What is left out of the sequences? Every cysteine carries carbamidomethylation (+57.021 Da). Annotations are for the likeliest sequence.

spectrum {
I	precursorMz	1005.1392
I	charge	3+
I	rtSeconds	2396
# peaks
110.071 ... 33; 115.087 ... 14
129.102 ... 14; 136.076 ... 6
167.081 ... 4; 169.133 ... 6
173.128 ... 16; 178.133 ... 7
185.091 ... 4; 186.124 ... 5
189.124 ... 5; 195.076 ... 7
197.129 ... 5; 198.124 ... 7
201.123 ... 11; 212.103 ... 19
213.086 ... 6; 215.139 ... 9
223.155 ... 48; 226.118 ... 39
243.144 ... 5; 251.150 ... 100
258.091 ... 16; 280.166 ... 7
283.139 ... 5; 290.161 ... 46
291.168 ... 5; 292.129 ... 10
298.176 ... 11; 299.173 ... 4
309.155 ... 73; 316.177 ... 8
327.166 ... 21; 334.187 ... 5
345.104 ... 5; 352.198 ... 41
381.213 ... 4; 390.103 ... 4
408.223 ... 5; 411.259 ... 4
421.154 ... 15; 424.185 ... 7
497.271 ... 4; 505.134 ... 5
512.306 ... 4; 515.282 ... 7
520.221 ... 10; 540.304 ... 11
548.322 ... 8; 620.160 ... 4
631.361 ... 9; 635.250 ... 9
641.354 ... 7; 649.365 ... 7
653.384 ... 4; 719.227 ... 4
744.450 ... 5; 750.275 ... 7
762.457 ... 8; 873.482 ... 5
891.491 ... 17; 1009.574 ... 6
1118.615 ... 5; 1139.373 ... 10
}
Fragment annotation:
| m/z | ion |
|---|---|
| 189.124 | y2 |
| 515.282 | y5 |
| 251.150 | b2 |
| 352.198 | b3 |
| 548.322 | b5 |
| 649.365 | b6 |
| 762.457 | b7 |
| 891.491 | b8 |
| 1118.615 | b11 |
| 497.271 | y5-18 |
| 334.187 | b3-18 |
| 631.361 | b6-18 |
| 316.177 | b6-18^2+ |
| 873.482 | b8-18 |
| 223.155 | a2 |
| 243.144 | GGK internal |
| 280.166 | TPV-18 internal |
| 298.176 | TPV internal |
| 309.155 | PQT-18 internal |
| 327.166 | PQT internal |
| 345.104 | DDN internal |
| 411.259 | LTPV internal |
| 421.154 | PCY internal |
| 505.134 | DDNC internal |
| 520.221 | PCYV internal |
| 540.304 | PVTLE internal |
| 635.250 | PCYVD internal |
| 653.384 | PVTLEL internal |
| 750.275 | PCYVDD internal |
| 110.071 | Imm-H |
| 136.076 | Imm-Y |
Proposed peptides:
* HLTPVTLELGGKNPCYVDDNCDPQTVA (fairly confident)
Calculated monoisotopic mass: 3012.3957 Da
Mass error: +0.0 ppm
Intensity explained: 61%
Cleavages seen: 9 of 26
Order not fixed by the main ion series: H1-L2, P4-V5, L9-G11, K12-D22, P23-T25, V26-A27

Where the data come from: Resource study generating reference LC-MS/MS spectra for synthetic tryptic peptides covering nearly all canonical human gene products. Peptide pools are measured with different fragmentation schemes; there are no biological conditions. Fragmentation was carried out by HCD. Sample: chemically synthesised peptides.